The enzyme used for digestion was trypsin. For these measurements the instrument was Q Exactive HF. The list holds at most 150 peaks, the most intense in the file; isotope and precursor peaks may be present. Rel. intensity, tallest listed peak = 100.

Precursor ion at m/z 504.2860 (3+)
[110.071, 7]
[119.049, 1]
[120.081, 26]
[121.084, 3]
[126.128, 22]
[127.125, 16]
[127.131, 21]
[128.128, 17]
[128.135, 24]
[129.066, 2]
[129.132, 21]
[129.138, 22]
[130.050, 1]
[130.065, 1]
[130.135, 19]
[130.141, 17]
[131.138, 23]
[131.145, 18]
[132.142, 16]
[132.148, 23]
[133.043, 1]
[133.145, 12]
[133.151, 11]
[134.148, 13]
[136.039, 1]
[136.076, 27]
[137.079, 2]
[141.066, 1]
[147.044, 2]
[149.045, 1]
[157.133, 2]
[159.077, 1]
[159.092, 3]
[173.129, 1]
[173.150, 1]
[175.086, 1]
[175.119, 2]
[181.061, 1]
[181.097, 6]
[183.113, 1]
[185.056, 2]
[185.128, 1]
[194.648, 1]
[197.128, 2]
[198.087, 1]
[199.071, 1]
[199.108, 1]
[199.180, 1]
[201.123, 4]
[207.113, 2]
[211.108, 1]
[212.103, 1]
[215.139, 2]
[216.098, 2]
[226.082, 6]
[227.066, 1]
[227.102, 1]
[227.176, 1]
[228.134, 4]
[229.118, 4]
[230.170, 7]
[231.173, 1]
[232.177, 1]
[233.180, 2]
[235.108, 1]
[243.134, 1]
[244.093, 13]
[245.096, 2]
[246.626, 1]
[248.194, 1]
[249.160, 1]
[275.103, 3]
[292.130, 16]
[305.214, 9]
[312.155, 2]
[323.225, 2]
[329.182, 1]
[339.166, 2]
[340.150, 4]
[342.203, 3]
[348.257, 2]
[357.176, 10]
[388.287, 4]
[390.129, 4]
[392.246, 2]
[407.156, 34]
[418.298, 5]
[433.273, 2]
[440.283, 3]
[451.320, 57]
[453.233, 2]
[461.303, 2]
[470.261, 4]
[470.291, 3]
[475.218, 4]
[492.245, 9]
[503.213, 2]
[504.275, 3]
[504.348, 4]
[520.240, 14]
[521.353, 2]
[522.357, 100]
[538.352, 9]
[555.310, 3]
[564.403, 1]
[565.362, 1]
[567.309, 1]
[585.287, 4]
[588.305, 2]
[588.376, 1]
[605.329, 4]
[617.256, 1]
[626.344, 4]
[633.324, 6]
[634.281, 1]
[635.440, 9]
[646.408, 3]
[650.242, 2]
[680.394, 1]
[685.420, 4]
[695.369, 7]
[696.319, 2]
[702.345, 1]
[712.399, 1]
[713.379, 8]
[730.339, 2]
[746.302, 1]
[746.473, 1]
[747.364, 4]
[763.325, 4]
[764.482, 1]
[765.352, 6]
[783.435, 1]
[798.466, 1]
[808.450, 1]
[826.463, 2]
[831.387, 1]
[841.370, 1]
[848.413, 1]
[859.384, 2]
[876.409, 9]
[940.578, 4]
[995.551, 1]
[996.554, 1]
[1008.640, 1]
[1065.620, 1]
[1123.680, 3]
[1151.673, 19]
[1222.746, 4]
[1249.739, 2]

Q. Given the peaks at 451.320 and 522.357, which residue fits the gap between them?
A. That is a gap of 71.037, so it matches alanine (A) (residue mass 71.037).

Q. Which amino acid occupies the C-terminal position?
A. Lysine, i.e. K.

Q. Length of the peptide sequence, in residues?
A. 10 residues.

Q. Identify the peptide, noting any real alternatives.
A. YQDILNEIAK(tmtpro), probability 0.99

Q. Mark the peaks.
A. tag reporter (126.128), tag reporter (127.125), tag reporter (127.131), tag reporter (128.128), tag reporter (128.135), tag reporter (129.132), tag reporter (129.138), tag reporter (130.135), tag reporter (130.141), tag reporter (131.138), tag reporter (131.145), tag reporter (132.142), tag reporter (132.148), tag reporter (133.145), tag reporter (133.151), tag reporter (134.148), Imm-Y (136.076), Imm-Y+i (137.079), internal IA-28 (157.133), internal IA (185.128), internal IL-28 (199.180), internal DI-28 (201.123), internal EI-28 (215.139), internal QD-28 (216.098), internal IL (227.176), internal LN (228.134), internal DI (229.118), internal EI (243.134), internal QD (244.093), internal QD+i (245.096), b2-17 (275.103), b2 (292.130), tag ion (305.214), internal DIL (342.203), internal QDI (357.176), b3-17 (390.129), b3 (407.156), y1 (451.320), internal QDIL (470.261), a4 (492.245), y2-18 (504.348), b4 (520.240), y2 (522.357), a5 (605.329), b5 (633.324), y3 (635.440), b6-17 (730.339), y4-18 (746.473), b6 (747.364), y4 (764.482), a7 (848.413), b7-17 (859.384), b7 (876.409)

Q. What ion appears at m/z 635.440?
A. At m/z 635.440: y3, corresponding to the last 3 residues (IAK), charge 1+.

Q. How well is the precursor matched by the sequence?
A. The expected m/z is 504.2861, making the error -0.1 ppm.

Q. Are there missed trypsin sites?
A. It has none.

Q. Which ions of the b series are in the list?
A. b2, b3, b4, b5, b6 and b7.